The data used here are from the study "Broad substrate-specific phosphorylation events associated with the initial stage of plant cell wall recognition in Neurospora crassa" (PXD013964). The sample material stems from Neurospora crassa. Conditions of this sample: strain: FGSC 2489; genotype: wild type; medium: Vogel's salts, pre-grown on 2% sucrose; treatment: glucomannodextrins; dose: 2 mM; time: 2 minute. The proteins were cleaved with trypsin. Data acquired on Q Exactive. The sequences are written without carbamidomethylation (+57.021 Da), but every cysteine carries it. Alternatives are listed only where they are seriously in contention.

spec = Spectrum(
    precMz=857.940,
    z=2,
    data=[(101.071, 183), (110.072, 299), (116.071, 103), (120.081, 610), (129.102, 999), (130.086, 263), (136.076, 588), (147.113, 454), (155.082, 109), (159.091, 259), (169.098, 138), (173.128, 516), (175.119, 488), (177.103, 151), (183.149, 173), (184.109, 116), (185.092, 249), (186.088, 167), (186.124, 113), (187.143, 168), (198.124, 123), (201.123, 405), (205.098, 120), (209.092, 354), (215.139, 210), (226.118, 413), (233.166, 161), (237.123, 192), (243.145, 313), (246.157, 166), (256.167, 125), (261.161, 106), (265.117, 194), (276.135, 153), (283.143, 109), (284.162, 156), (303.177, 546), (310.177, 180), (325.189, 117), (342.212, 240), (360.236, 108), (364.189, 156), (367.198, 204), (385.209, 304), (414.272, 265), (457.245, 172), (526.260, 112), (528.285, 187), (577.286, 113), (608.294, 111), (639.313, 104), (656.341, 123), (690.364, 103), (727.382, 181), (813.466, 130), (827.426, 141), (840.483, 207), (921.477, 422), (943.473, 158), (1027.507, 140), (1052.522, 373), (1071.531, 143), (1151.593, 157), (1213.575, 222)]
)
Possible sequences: {"NKVDDGVFIAQAFYK": 0.99}
Formula: C80H119N19O23
Calculated monoisotopic mass: 1713.8726 Da
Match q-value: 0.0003
Source protein: GMP synthase (NCU06311, Q7SAC0)
Residues: 288-302
Measured neutral mass: 1713.865 Da
Peaks accounted for: imm Q at 101.071 | imm F at 120.081 | y1-H2O at 129.102 | y1-NH3 at 130.086 | imm Y at 136.076 | y1 at 147.113 | b2-NH3 at 226.118 | b2 at 243.145 | y2 at 310.177 | b3-NH3 at 325.189 | b3 at 342.212 | b4 at 457.245 | y4 at 528.285 | y5-NH3 at 639.313 | y5 at 656.341 | y6 at 727.382